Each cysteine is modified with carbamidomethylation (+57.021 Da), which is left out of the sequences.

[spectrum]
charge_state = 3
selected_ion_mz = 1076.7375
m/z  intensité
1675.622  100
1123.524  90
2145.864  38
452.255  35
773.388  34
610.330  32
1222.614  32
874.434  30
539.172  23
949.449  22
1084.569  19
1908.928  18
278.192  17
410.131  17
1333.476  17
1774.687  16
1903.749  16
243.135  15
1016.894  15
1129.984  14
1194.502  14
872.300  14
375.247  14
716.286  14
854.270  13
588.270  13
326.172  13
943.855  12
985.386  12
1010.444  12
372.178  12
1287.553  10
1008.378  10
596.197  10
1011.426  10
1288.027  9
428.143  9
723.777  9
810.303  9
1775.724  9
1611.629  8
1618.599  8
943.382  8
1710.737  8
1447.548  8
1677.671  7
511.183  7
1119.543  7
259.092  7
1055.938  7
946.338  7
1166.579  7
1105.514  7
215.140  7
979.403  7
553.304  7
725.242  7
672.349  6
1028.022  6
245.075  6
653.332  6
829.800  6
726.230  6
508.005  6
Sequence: EDNS[+79.9663]EGEEILEEVGGDLEEEDDHHM[+15.9949]EF
Assignment confidence: near certain
Mods: phosphorylation on S4 and oxidation on M25
Formula: C128H187N32O62PS
Calculated mass: 3227.1922 Da
Cleavages seen: 13 of 26
Organism: Homo sapiens
Peptide ends: one end was not made by the enzyme
Fragment annotation: y5 = 716.286; y7 = 946.338; y10 = 1333.476; y11++ = 723.777; y13 = 1618.599; y14 = 1675.622; y15 = 1774.687; y16 = 1903.749; y17++ = 1016.894; y18 = 2145.864; y19++ = 1129.984; y20++ = 1194.502; b2 = 245.075; y14-CH4SO = 1611.629; b4-H3PO4 = 428.143; b8-H3PO4 = 872.300; b9-H3PO4 = 985.386; internal EEI = 372.178

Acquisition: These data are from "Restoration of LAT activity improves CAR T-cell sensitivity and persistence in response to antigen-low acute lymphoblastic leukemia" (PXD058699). Organism: Homo sapiens. The digestion used trypsin. Spectra were acquired on Q Exactive HF-X. Multiply charged fragments may be listed at their singly charged m/z, since the data were charge-deconvoluted.